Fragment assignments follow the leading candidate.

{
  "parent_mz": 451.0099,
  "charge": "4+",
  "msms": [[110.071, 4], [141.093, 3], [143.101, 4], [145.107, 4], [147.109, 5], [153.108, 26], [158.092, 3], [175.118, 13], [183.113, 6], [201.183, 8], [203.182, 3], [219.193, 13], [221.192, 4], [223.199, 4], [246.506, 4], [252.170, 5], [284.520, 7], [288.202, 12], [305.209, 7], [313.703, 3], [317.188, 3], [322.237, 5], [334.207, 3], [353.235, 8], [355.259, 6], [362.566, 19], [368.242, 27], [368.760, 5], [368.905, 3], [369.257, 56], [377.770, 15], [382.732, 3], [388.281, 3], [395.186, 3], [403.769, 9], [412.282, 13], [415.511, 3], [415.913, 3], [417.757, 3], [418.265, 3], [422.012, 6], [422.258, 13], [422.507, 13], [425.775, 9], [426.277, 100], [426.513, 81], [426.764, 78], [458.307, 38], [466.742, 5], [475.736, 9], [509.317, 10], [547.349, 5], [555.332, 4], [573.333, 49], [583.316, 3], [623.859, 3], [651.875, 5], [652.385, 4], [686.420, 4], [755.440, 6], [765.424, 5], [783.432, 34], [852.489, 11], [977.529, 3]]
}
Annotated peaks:
y1-17 158.092
y1 175.118
y2 288.202
cleaved tag 305.209
b1^2 369.257
b2^2 426.277
prec-98^4 426.513
prec-98^4+i 426.764
y4 458.307
y8^2 475.736
b4-98^2 509.317
y5 573.333
b7-98^2 651.875
y6 686.420
y7-98 755.440
y8-98 852.489
First choice: (itraq8)-K(itraq8)NPS(ph)LDGLLR (99%)
Modified residues: an iTRAQ 8-plex tag on the N-terminus, an iTRAQ 8-plex tag on K1 and phosphorylation on S4
Formula: C62[13C]14H134N21[15N]2O24P
Calculated monoisotopic mass: 1800.0120 Da
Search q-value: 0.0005
Precursor neutral mass: 1800.010 Da
Stretches of unproven order: P3-S4, G7-L8

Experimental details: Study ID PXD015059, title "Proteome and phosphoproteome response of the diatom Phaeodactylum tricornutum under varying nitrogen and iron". The sample was obtained from Phaeodactylum tricornutum. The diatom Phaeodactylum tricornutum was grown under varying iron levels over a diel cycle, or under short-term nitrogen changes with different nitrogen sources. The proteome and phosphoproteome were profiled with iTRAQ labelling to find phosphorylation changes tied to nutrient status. The sample: material: cells. Digestion enzyme: trypsin. MS/MS acquired on LTQ Orbitrap Velos.